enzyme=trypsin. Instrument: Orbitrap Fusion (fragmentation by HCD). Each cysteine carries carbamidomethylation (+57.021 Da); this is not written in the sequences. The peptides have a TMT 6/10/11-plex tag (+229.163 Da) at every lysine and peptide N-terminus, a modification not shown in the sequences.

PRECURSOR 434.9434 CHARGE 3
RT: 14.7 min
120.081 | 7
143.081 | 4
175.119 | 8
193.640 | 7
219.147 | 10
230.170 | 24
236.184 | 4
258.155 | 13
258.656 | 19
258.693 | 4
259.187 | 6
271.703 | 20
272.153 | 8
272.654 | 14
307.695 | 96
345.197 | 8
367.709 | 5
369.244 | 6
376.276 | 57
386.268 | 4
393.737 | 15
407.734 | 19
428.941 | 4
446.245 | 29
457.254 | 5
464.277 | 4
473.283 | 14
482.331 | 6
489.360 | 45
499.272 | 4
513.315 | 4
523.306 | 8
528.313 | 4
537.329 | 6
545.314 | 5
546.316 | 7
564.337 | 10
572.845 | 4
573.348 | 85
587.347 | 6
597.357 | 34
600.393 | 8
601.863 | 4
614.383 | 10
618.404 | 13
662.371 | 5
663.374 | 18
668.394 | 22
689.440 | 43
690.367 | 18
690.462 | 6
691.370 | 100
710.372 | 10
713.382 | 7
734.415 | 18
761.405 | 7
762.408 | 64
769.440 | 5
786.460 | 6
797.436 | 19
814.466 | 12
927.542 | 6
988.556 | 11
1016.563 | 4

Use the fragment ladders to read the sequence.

The precursor at m/z 434.9434, charge 3+, has a neutral mass of 1301.808 Da.

y ladder, read from the C-terminal end, beginning with water plus a proton (19.018):
y1 376.276: +357.258 = K(+229.16)
y2 489.360: +113.084 = L/I
y3 618.404: +129.044 = E
y4 689.440: +71.036 = A
MH+ minus the last y ion: 613.38 = a gap, left open

The b series goes from the N-terminus, and its starting value is a proton (1.007):
b1 386.268: +385.261 = R with the terminal +229.16
b3 614.383: +228.115 = maybe D + L/I, or E + V; order not shown
b5 814.466: +200.083 = maybe A + E; order not shown
b6 927.542: +113.076 = L/I
What remains between the final b ion and the whole peptide (MH+, less water)? 357.26 = K(+229.16)

Together the steps give R[228.115 Da]AELK, with each open stretch written as its mass. Read L as L or I.

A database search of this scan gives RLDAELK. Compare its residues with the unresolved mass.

LD weighs 228.111, for the gap of 228.115.
Calculated mass 1301.807 Da; observed 1301.808 Da.

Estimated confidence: firm
Matched peaks: 376.28 y1, 489.36 y2, 618.40 y3, 689.44 y4, 386.27 b1, 193.64 b1(2+), 614.38 b3, 307.70 b3(2+), 814.47 b5, 407.73 b5(2+), 927.54 b6, 464.28 b6(2+), 600.39 y3-H2O, 786.46 y5-H2O, 482.33 b2-NH3, 597.36 b3-NH3, 668.39 b4-NH3, 797.44 b5-NH3, 428.94 prec-H2O(3+), 230.17 cleaved tag